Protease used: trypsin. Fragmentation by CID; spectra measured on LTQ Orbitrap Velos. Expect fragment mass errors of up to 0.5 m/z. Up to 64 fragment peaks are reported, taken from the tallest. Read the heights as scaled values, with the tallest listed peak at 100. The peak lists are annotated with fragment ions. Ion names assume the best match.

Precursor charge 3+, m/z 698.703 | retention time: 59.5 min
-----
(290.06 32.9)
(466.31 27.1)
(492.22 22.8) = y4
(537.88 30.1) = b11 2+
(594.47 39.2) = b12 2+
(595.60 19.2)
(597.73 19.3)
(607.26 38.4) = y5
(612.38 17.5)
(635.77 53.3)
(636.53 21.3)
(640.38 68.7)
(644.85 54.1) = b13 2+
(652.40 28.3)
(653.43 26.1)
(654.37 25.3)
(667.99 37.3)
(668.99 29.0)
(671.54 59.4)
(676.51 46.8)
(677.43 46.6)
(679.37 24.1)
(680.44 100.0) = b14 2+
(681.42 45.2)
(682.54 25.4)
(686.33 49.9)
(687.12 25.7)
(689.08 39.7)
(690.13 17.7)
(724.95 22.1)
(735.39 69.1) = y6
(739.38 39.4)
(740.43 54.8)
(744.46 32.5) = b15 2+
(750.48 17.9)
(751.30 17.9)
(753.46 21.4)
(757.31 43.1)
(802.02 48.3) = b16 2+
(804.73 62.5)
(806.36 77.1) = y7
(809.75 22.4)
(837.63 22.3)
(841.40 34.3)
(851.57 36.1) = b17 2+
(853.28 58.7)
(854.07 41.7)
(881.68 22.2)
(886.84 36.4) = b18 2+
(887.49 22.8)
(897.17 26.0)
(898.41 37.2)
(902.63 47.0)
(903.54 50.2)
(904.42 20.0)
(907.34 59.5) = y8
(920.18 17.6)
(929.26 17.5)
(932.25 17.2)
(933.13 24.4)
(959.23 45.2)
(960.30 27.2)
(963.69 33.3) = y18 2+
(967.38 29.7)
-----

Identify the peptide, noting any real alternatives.
APLEAAHLGVDLTAQDVAFR
Probability: 0.99
Competing matches: none